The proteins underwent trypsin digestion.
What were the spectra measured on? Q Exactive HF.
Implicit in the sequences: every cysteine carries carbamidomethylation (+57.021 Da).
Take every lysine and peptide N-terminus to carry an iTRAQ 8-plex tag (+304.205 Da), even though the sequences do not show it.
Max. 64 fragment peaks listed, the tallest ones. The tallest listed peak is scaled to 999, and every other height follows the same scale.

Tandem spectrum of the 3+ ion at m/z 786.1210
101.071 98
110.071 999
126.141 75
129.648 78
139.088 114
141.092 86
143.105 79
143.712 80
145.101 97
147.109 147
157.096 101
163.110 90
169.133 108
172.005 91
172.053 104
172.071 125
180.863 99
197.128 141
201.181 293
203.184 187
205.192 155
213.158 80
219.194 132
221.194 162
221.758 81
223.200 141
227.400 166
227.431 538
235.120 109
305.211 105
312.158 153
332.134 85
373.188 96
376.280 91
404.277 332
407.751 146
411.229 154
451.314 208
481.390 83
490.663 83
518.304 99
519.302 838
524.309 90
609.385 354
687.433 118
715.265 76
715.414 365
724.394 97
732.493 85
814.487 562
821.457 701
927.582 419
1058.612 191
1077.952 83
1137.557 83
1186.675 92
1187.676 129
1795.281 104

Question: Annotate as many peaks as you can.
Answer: 451.314 y1; 609.385 y3; 724.394 y4; 821.457 y5; 411.229 y5(2+); 404.277 b1; 519.302 b2; 715.414 b4; 814.487 b5; 927.582 b6; 1058.612 b7; 1186.675 b8; 376.280 a1; 687.433 a4; 169.133 int PV-CO; 197.128 int PV; 213.158 int VI; 373.188 int IMQ; 101.071 imm. Q; 110.071 imm. H; 305.211 intact tag; 1187.676 b8 iso1

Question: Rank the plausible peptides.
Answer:
  VDPVVIMQVIHPDGTK: very high, 99%

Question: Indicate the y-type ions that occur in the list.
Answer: y1, y3, y4 and y5.

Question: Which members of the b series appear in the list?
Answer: b1, b2, b4, b5, b6, b7 and b8.

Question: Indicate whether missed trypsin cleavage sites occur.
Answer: Missed cleavages: none.